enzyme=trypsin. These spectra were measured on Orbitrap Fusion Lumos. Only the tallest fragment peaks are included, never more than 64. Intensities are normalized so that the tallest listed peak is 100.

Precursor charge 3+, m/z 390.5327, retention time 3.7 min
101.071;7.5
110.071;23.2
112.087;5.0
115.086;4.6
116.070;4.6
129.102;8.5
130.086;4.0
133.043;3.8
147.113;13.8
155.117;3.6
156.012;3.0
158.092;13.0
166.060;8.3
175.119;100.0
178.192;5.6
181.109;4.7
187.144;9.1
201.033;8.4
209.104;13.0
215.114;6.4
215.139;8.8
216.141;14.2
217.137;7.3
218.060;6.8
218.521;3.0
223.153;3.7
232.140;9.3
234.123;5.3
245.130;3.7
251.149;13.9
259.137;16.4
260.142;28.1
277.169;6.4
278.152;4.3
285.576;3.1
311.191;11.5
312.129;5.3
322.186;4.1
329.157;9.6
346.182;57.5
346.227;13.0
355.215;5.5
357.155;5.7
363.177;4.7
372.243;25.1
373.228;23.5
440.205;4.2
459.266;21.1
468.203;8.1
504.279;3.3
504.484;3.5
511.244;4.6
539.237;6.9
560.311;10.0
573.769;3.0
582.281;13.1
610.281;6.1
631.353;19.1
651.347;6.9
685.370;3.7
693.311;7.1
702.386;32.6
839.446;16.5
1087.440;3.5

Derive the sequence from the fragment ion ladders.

A neutral mass of 1168.576 Da follows from the precursor at m/z 390.5327 with charge 3+.

Reading from the C-terminal end, the y series starts at water plus a proton (19.018):
y1 175.119: +156.101 = R
y2 232.140: +57.021 = G
y3 346.182: +114.042 = N
y4 459.266: +113.084 = L/I
y5 560.311: +101.045 = T
y6 631.353: +71.042 = A
y7 702.386: +71.033 = A
y8 839.446: +137.060 = H
MH+ minus the last y ion: 330.14 = residues left unassigned

b ladder from the N-terminus, baseline proton = 1.007:
b2 218.060: +217.053 = a gap that may be C(+57.02) + G (this step gives no order)
b4 468.203: +250.143 = a gap that may be H + L/I (this step gives no order)
b5 539.237: +71.034 = A
b6 610.281: +71.044 = A

The complement of y 839.446 lies 113.08 from b 218.060: L/I

These steps get as far as [217.053 Da]LHAATLNGR, leaving the gaps open. Any L could be I.

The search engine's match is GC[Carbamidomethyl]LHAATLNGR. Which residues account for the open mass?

217.053 Da is GC[Carbamidomethyl], whose residues add up to 217.052.
Its calculated mass is 1168.577 Da, and the precursor gives 1168.576.

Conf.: 99%
Fragment assignments:
y1+: 175.119
y3+: 346.182
y7+: 702.386
immonium H: 110.071
y4+: 459.266
y6+: 631.353
y8+: 839.446
internal LH: 251.149
a6+: 582.281
internal HA: 209.104
y1-NH3+: 158.092
y5+: 560.311
y3-NH3+: 329.157
y2+: 232.140
internal TL-CO: 187.144
internal TL: 215.139
b4+: 468.203
b7-H2O+: 693.311
b5+: 539.237
b2+: 218.060
y2-NH3+: 215.114
b6+: 610.281
immonium R-NH3: 112.087
internal HA-CO: 181.109
a5+: 511.244
a4+: 440.205
internal LHA: 322.186
immonium C(cam): 133.043
y7-NH3+: 685.370
internal LH-CO: 223.153